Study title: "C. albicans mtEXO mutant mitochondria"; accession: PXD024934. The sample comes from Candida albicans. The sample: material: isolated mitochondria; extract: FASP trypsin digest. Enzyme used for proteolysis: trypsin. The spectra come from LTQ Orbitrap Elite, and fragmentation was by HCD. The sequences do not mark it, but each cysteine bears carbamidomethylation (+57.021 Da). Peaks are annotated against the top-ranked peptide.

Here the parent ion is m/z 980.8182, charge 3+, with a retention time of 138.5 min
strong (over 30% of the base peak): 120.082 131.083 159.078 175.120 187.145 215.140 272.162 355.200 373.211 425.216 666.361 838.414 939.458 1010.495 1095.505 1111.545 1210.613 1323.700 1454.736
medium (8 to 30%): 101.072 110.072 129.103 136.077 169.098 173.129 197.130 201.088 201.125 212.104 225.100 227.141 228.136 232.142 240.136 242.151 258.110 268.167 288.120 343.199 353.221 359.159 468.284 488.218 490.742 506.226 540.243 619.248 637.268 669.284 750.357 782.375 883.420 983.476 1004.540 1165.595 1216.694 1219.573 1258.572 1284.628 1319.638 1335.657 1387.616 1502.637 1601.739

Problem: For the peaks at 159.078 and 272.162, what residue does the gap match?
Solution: The spacing comes out at 113.084. That corresponds to leucine or isoleucine (L/I), residue mass 113.084.

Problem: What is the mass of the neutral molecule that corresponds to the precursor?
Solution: The calculation (m/z − 1.00728) × 3 returns 2939.433 Da.

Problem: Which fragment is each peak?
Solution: y1 +R 175.120, y3 +SY 425.216, y4 +D 540.243, y5 +E 669.284, y6 +I 782.375, y7 +T 883.420, y8 2+ +P 490.742, y9 +D 1095.505, y10 +Y 1258.572, y11 +E 1387.616, y12 +D 1502.637, y21 2+ 1284.628, b2 +SA 159.078, b3 +L 272.162, b4 +T 373.211, y20-NH3 2+ 1219.573, b4-H2O 355.200, b5-H2O 468.284, a2 131.083, internal TIQ 343.199, immonium Q 101.072, immonium H 110.072, immonium F 120.082, immonium Y 136.077

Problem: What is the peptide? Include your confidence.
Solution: SALTIQLIQSHFVDEYDPTIEDSYR, probability 99%
Probable second peptide in the scan: TGEAFMIVTATGDSTFVGR, 2+, precursor 980.48. Ions: y2 232.142, b3 288.120, b4 359.159, b5 506.226, b6 637.268, y6 666.361, b7 750.357, y8 838.414, y9 939.458, y10 1010.495, y11 1111.545, y12 1210.613, y13 1323.700, y14 1454.736